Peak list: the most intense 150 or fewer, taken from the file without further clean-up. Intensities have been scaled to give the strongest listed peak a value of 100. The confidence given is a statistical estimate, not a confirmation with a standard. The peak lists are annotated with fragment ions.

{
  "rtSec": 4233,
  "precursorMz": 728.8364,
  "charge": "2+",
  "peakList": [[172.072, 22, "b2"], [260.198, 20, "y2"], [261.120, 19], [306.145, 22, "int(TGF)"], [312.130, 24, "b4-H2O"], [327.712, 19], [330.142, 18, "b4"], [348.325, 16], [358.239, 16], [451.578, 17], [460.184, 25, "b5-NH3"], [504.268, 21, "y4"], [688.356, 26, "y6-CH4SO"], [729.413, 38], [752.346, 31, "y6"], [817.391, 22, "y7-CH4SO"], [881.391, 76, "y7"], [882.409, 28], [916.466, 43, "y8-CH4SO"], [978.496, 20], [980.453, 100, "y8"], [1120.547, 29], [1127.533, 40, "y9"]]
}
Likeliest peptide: GNTGFVETM[Oxidation]DELK (confidence 0.98)
Modifications: oxidation on M9
Matched intensity: 71%
Cleavages seen: 7 of 12
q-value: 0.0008
Cleavage: one end was not made by the enzyme
Order taken from the database: G1-N2, T3-G4, T8-M9, D10-E11, L12-K13

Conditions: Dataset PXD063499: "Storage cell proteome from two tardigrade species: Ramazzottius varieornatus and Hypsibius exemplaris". Organisms in this study: Ramazzottius varieornatus and Hypsibius exemplaris. Sample conditions: material: storage cells; treatment: starved 48 h. For digestion, trypsin was used. The measurements used Orbitrap Exploris 480 as the mass spectrometer and HCD for fragmentation.